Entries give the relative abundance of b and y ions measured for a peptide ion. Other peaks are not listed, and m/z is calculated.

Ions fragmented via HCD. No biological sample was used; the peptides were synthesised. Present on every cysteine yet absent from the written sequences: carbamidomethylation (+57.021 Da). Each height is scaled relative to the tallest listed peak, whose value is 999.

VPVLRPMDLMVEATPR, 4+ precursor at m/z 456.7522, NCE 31
136.589	37	y2++
175.119	518	y1
197.128	407	b2
272.172	407	y2
373.219	148	y3
444.257	370	y4
454.755	777	b8++
511.297	629	b9++
565.382	74	b5
573.299	370	y5
576.817	148	b10++
672.367	74	y6
726.391	185	b13++
793.475	37	b7
908.502	703	b8
1021.586	999	b9
1152.627	333	b10

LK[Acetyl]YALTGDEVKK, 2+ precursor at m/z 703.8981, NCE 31
147.113	50	y1
275.208	70	y2
284.197	689	b2
374.276	50	y3
447.260	180	b3
503.319	60	y4
518.297	90	b4
562.303	20	y10++
618.346	10	y5
631.381	20	b5
647.356	160	y11++
675.367	140	y6
776.415	270	y7
889.499	240	y8
960.536	410	y9
1033.520	20	b9
1123.599	999	y10
1260.683	20	b11
1293.705	20	y11

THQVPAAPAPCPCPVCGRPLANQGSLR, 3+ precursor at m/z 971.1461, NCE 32
175.119	38	y1
239.114	354	b2
367.172	468	b3
466.241	240	b4
705.368	25	b7
891.449	38	y16++
955.532	51	y9
971.464	569	y17++
1019.990	76	y18++
1104.035	303	y20++
1130.541	13	b11
1139.554	51	y21++
1175.072	38	y22++
1223.599	999	y23++
1273.133	114	y24++
1337.162	76	y25++